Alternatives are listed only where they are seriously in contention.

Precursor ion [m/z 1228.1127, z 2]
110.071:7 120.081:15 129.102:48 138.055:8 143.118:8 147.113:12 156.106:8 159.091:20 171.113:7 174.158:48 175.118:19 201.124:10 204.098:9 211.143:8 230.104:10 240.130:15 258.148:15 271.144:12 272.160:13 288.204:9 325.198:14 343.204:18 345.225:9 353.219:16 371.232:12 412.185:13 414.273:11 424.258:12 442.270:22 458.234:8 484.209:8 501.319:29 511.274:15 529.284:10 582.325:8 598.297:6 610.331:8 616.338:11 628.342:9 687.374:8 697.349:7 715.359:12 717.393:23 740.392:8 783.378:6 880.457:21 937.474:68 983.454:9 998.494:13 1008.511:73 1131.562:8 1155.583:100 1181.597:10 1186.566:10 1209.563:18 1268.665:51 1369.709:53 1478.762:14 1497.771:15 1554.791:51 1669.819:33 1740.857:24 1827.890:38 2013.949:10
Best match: AVSLAWSADGQTLFAGYTDNVIR (confidence 99%)
Mods: none
Elemental formula: C110H167N29O35
Monoisotopic mass: 2454.2179 Da
Error: -2.9 ppm
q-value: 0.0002
Order not shown by the fragments: A1-V2, N20-V21
Explained peaks: immonium F = 120.081, a2 = 143.118, immonium W = 159.091, b2 = 171.113, y1 = 175.118, int. SL = 201.124, b3-H2O = 240.130, b3 = 258.148, int. SLA = 272.160, y2 = 288.204, b4-H2O = 353.219, b4 = 371.232, a5 = 414.273, b5-H2O = 424.258, b5 = 442.270, y4 = 501.319, b6-H2O = 610.331, y5 = 616.338, b6 = 628.342, y6 = 717.393, y13-H2O++ = 740.392, y7 = 880.457, y8 = 937.474, y18-H2O++ = 998.494, y9 = 1008.511, y10 = 1155.583, y11 = 1268.665, y12 = 1369.709, y13 = 1497.771, y14 = 1554.791, y15 = 1669.819, y16 = 1740.857, y17 = 1827.890, y18 = 2013.949

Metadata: Digest: trypsin.